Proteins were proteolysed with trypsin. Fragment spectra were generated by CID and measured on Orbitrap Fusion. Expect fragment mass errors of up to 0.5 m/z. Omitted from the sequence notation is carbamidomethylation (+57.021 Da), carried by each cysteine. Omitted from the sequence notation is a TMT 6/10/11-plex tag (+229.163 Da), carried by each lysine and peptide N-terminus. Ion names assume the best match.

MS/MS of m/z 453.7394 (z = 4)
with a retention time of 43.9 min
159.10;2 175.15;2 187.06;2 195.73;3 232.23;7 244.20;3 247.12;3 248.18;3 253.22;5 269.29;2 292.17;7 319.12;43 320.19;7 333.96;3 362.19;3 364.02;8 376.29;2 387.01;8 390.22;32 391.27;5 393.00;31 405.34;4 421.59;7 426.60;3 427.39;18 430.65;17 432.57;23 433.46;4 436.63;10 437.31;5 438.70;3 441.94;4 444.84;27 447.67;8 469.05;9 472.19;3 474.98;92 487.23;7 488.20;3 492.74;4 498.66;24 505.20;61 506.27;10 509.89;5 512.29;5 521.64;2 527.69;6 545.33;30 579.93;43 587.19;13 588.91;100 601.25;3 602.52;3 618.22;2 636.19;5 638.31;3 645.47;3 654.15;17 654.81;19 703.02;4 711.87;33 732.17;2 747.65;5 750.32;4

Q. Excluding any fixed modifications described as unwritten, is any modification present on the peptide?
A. No.

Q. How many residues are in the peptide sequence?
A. Residues: 15.

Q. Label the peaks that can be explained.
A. 175.15 = y1, 232.23 = y2, 319.12 = y3, 390.22 = y4, 505.20 = y5, 636.19 = y6, 545.33 = b8++, 588.91 = b9++, 393.00 = b9+++, 654.81 = b10++, 436.63 = b10+++, 711.87 = b11++, 474.98 = b11+++, 498.66 = b12+++, 579.93 = b9-H2O++, 391.27 = y4 M+1, 506.27 = y5 M+1

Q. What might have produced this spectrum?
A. IGHERPVASMDASGR
Certainty: 99%

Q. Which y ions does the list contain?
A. y1, y2, y3, y4, y5 and y6.

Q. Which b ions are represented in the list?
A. b8, b9, b10, b11 and b12.

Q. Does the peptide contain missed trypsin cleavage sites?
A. The peptide contains none.

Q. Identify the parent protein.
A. Coatomer subunit beta' (PAPYR_10407, A0ABQ9YMM1), residues 284 to 298.